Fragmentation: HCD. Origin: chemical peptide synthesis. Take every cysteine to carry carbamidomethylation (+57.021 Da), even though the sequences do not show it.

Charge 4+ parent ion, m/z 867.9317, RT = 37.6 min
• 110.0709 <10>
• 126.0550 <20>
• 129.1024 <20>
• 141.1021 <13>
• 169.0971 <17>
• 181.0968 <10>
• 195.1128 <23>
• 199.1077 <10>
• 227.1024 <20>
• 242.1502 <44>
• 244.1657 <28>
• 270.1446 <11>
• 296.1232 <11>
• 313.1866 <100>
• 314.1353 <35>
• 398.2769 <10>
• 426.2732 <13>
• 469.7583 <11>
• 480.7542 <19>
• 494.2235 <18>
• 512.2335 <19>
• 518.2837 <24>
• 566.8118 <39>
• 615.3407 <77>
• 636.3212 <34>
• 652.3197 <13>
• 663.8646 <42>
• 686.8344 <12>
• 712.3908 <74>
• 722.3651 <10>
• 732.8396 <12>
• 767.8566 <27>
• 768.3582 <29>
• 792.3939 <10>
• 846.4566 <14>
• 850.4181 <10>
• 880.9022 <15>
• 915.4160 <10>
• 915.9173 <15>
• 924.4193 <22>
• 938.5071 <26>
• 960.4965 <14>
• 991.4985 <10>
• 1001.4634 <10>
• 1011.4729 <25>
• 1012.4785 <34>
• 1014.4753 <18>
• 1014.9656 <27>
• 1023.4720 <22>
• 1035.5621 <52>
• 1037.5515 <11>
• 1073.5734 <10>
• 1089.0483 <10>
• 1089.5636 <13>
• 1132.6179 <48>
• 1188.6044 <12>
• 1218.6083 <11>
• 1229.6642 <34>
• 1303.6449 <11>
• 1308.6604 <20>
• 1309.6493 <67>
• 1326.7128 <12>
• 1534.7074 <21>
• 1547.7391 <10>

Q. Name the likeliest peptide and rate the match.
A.
  NHRVEPLNIDDCAPESPTPPPPPPPVGWGTPK | high, 99%

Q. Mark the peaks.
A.
mz,ion
615.34,y12^2
712.39,y14^2
1035.56,y10
1132.62,y11
663.86,y13^2
566.81,y11^2
314.14,int(PES)
1229.66,y12
636.32,b5
768.36,b13^2 isotope
244.17,y2
1014.97,b18-17^2
767.86,b13^2
938.51,y9
518.28,y10^2
195.11,int(PP)
924.42,b16^2
1023.47,b18^2
1534.71,b13
129.10,y1-18
227.10,int(EP)
480.75,b8^2
512.23,int(PESPT)
1014.48,b18-18^2
169.10,int(AP)
880.90,b15^2
915.92,b16-18^2 isotope
846.46,b7
960.50,b8
652.32,b11^2
141.10,int(AP-28)
1326.71,y13
1188.60,b10
469.76,y9^2
296.12,int(PES-18)
1303.64,b11
181.10,int(PT-18)
1073.57,b9
915.42,b16-18^2
199.11,int(PT)
110.07,H immonium

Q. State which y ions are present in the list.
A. y2, y9, y10, y11, y12, y13 and y14.

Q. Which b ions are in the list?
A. b5, b7, b8, b9, b10, b11, b13, b15, b16 and b18.

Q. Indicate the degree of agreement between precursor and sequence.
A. m/z calculated: 867.9306. Resulting error: +1.3 ppm.

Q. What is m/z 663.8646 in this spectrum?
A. m/z 663.8646: y13^2, the last 13 residues (PPPPPPVGWGTPK), charge 2+.